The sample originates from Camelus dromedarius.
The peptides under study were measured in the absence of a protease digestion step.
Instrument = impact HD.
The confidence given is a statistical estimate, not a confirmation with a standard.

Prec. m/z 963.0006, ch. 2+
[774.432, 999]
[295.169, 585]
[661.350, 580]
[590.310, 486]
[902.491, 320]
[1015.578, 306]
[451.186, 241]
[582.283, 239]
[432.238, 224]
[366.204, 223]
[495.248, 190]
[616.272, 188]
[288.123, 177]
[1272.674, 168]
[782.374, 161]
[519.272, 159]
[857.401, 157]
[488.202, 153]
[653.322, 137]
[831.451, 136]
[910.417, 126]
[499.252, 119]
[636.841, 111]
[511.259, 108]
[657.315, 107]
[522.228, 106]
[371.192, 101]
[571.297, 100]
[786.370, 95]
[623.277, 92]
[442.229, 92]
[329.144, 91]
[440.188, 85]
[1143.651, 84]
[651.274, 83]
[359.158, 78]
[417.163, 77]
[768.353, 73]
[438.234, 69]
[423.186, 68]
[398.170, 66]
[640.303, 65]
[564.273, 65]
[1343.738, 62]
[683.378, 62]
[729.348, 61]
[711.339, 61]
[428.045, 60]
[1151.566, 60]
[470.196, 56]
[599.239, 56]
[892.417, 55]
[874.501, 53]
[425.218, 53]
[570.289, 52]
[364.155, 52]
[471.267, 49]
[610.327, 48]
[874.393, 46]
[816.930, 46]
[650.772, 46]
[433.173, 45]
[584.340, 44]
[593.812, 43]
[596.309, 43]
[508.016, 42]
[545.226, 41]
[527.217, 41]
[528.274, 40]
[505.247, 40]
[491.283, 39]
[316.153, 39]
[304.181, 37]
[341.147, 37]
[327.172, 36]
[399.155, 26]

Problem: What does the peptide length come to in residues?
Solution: A total of 18 residues.

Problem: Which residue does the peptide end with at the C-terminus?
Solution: Leucine or isoleucine, L/I.

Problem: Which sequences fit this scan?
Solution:
1) RFQSAAIGALQEASEAYL (prob. 99%)

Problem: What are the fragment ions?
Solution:
* 295.169 = y2
* 366.204 = y3
* 495.248 = y4
* 582.283 = y5
* 653.322 = y6
* 782.374 = y7
* 910.417 = y8
* 1151.566 = y11
* 304.181 = b2
* 432.238 = b3
* 519.272 = b4
* 590.310 = b5
* 661.350 = b6
* 774.432 = b7
* 831.451 = b8
* 902.491 = b9
* 1015.578 = b10
* 1143.651 = b11
* 1272.674 = b12
* 636.841 = b12 2+
* 1343.738 = b13
* 564.273 = y5-H2O
* 892.417 = y8-H2O
* 874.501 = a9
* 288.123 = internal EAS
* 359.158 = internal ASEA
* 364.155 = internal EAY
* 417.163 = internal EASE
* 451.186 = internal SEAY